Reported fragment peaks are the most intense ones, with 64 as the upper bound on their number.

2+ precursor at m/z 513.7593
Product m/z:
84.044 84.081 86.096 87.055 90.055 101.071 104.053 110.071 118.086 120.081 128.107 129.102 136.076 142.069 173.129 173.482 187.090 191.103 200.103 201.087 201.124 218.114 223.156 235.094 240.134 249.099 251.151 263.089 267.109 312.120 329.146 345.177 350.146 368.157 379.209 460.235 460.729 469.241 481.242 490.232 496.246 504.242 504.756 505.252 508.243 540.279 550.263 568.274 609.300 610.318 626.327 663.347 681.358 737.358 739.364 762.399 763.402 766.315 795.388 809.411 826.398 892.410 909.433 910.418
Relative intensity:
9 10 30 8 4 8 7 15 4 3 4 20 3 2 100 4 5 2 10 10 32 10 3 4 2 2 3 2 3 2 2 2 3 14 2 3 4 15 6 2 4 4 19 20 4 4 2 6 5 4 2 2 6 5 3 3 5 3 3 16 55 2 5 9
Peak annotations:
y1 +V	118.086
y5	610.318
y6 +E	739.364
y7 +S	826.398
b2 +SL	201.124
b7	795.388
b8 +N	909.433
b8-NH3	892.410
a2	173.129
p-H2O++	504.756
int. SEK	345.177
int. SEKY	508.243
immonium E-H2O	84.044
immonium K-NH3	84.081
immonium L/I	86.096
immonium N	87.055
immonium Y	136.076
Matches:
#1 SLSEKYSNV, probability 99%
Modifications: none
Monoisotopic mass: 1025.5029 Da
Mass error: +1.1 ppm
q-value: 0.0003
Species: Homo sapiens
Order taken from the database: S1-L2, K5-S7

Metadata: The material is from Homo sapiens. Conditions of this sample: run type: fraction series; strain: SK-N-MC expressing HLA-A*02:01; material: cells; health: Ewing sarcoma; treatment: interferon gamma; dose: 100 IU/mL; time: 24 h; extract: HLA class I peptides (bb7.2 immunoprecipitation); fraction: 2. Digestion enzyme: none used. The spectra come from Orbitrap Fusion, and fragmentation was by HCD.